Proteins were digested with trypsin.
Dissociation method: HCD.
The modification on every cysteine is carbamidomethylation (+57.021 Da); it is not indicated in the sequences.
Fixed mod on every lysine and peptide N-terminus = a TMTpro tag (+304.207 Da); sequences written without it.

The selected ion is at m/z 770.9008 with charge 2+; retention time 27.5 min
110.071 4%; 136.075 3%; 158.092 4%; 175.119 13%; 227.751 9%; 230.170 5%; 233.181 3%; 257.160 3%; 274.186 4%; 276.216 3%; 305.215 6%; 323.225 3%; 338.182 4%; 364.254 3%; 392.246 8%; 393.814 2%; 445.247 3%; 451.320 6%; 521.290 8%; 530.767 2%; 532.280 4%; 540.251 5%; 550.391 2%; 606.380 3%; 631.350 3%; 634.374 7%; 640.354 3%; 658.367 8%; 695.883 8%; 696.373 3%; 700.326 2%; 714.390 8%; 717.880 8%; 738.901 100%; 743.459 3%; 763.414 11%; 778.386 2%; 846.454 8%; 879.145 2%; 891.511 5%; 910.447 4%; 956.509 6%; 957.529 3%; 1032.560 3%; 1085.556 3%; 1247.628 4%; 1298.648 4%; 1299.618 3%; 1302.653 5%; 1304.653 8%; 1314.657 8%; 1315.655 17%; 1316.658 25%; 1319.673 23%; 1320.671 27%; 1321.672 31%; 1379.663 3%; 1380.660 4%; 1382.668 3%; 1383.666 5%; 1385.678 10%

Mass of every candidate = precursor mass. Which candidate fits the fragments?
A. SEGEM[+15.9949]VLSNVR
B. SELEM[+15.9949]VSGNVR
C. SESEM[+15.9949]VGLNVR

Candidate B: SELEM[+15.9949]VSGNVR. How many b and y ions match? 4 for A, 11 for B and 4 for C.

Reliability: 0.99
What each peak is: y1-NH3 at 158.092; y1 at 175.119; y2-NH3 at 257.160; y2 at 274.186; cleaved tag at 305.215; a1 at 364.254; b1 at 392.246; y4 at 445.247; b2 at 521.290; y5 at 532.280; a3 at 606.380; y6 at 631.350; b3 at 634.374; y7-CH4SO at 714.390; prec-CH4SO^2+ at 738.901; b4 at 763.414; y7 at 778.386; b5-CH4SO at 846.454; b5 at 910.447; y9-CH4SO at 956.509; y10-CH4SO at 1085.556